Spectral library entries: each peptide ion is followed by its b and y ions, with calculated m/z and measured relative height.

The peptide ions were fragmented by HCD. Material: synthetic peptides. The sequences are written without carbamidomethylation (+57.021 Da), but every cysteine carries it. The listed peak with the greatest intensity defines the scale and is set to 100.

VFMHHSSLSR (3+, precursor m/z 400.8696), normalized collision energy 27
{175.119, 9.00} y1
{247.144, 12.00} b2
{262.151, 4.00} y2
{343.683, 30.00} y6++
{375.235, 6.00} y3
{412.212, 81.98} y7++
{462.267, 13.00} y4
{477.732, 50.98} y8++
{549.299, 49.00} y5
{551.267, 100.00} y9++
{686.358, 81.98} y6
{823.417, 11.00} y7

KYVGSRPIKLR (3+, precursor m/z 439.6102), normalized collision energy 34
{175.119, 12.00} y1
{292.166, 2.00} b2
{435.288, 1.00} y7++
{463.798, 21.00} y8++
{513.333, 70.02} y9++
{594.864, 100.00} y10++
{626.435, 7.00} y5

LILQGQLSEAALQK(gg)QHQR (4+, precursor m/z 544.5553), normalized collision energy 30
{175.119, 9.00} y1
{227.175, 37.01} b2
{303.178, 16.00} y2
{340.259, 8.00} b3
{351.197, 3.00} y7+++
{398.555, 3.00} y9+++
{405.720, 6.00} y5++
{440.236, 17.00} y3
{468.318, 7.00} b4
{469.749, 12.00} y6++
{470.580, 2.00} y11+++
{525.340, 8.00} b5
{526.291, 33.01} y7++
{561.810, 50.00} y8++
{568.295, 16.00} y4
{597.329, 83.01} y9++
{612.654, 2.00} y15+++
{650.349, 4.00} y16+++
{653.398, 24.00} b6
{661.850, 56.98} y10++
{705.366, 100.00} y11++
{761.908, 38.99} y12++
{766.482, 9.00} b7
{810.433, 17.00} y5
{825.937, 4.00} y13++
{853.514, 2.00} b8
{854.448, 46.00} y14++
{918.477, 5.00} y15++
{938.492, 15.00} y6
{1051.576, 8.00} y7
{1122.613, 4.00} y8
{1193.650, 2.00} y9